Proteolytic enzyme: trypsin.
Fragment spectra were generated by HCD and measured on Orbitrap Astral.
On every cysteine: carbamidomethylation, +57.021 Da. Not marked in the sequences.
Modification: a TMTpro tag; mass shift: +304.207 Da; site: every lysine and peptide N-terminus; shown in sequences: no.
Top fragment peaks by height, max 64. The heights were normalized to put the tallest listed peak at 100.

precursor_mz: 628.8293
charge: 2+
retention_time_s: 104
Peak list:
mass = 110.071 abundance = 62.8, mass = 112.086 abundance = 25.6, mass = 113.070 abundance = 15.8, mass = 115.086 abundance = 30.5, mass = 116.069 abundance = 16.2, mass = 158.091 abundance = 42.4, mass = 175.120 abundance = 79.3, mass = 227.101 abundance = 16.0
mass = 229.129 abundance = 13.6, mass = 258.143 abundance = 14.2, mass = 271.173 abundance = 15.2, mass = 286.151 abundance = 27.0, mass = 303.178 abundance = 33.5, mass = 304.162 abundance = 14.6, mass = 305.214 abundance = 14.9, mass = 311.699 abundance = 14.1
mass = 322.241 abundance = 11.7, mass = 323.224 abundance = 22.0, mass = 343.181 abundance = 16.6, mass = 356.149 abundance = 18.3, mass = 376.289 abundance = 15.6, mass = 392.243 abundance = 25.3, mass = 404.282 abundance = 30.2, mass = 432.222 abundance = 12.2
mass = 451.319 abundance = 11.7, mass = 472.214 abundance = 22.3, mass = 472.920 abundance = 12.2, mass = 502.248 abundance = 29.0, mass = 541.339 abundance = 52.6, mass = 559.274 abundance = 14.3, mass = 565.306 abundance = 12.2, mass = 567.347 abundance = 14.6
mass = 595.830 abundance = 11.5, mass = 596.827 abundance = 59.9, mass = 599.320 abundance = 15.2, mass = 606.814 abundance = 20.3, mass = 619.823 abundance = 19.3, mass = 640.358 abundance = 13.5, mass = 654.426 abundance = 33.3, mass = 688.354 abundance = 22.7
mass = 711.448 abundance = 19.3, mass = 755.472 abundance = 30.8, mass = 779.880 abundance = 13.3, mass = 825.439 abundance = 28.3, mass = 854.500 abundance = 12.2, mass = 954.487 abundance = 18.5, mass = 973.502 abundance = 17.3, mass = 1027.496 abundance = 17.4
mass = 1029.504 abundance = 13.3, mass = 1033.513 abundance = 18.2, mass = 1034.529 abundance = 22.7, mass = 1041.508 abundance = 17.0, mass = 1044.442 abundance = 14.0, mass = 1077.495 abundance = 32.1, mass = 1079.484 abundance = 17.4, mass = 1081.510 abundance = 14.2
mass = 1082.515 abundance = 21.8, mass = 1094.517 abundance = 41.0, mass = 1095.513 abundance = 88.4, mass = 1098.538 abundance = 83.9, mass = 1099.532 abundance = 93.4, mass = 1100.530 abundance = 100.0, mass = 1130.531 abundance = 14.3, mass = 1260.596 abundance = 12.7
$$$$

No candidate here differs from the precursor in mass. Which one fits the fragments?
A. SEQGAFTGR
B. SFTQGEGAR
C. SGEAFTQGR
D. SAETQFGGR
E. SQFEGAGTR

B. b and y ions matched in the spectrum: 2 for A, 7 for B, 2 for C, 2 for D and 2 for E.

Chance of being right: 98%
Peak assignments: 175.120 = y1, 158.091 = y1-NH3, 303.178 = y3, 825.439 = b5, 286.151 = y3-NH3, 112.086 = immonium R-NH3, 392.243 = b1, 472.214 = y5-NH3, 619.823 = parent-H2O++, 954.487 = b6, 305.214 = intact tag, 229.129 = y2-NH3, 640.358 = b3, 432.222 = y4